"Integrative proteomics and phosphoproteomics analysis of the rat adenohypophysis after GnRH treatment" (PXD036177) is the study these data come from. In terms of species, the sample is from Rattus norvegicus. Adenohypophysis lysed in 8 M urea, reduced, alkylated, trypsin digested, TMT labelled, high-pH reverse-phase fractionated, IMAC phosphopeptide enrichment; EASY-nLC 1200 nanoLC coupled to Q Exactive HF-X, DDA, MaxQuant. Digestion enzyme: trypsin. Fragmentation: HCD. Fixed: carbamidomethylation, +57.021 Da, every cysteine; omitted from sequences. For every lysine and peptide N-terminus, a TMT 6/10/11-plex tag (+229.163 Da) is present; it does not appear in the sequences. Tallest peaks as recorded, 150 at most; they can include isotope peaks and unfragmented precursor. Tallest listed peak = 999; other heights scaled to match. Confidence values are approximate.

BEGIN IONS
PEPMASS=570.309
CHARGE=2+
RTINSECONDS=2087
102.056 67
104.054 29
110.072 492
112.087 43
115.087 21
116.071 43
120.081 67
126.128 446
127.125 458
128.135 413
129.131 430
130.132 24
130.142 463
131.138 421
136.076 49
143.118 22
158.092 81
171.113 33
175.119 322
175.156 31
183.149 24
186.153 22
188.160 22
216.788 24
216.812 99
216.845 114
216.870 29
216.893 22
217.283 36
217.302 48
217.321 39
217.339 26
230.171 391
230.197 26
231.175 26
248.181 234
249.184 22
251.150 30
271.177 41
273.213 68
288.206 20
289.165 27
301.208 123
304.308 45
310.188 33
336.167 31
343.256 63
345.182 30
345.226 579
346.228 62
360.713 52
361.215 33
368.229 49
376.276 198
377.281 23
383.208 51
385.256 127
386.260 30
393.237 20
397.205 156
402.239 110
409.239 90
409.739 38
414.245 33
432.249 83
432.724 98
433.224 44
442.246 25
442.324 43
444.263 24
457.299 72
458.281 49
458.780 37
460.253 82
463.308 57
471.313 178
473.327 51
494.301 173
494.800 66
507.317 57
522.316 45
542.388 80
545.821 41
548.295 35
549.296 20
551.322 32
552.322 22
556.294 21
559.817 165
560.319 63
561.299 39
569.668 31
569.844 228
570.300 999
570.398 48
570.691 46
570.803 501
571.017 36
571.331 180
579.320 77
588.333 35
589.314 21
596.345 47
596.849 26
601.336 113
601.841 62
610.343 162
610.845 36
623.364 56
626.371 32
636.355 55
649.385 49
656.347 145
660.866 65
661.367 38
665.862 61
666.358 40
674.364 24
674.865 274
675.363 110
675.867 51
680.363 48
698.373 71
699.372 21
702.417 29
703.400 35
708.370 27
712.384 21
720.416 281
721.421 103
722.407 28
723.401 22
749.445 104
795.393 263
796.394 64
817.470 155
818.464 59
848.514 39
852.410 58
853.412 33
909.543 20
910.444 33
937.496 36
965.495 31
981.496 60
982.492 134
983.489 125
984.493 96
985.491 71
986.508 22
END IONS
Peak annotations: 175.119 -> y1; 288.206 -> y2; 345.226 -> y3; 460.253 -> y4; 561.299 -> y5; 708.370 -> y6; 301.208 -> b1; 432.249 -> b2; 579.320 -> b3; 680.363 -> b4; 795.393 -> b5; 852.410 -> b6; 965.495 -> b7; 158.092 -> y1-NH3; 271.177 -> y2-NH3; 273.213 -> a1; 551.322 -> a3; 104.054 -> immonium M; 112.087 -> immonium R-NH3; 120.081 -> immonium F; 230.171 -> intact tag; 126.128 -> reporter; 127.125 -> reporter; 128.135 -> reporter; 129.131 -> reporter; 130.132 -> reporter; 130.142 -> reporter; 131.138 -> reporter; 231.175 -> intact tag iso1; 346.228 -> y3 iso1; 552.322 -> a3 iso1; 796.394 -> b5 iso1; 853.412 -> b6 iso1
Plausible peptides:
#1 AMFTN(deam)GLR | 99%
Elemental formula: C47[13C]4H83N12[15N]O14S
Monoisotopic mass: 1138.6008 Da
Bond coverage: 7 of 7
Precursor neutral mass: 1138.603 Da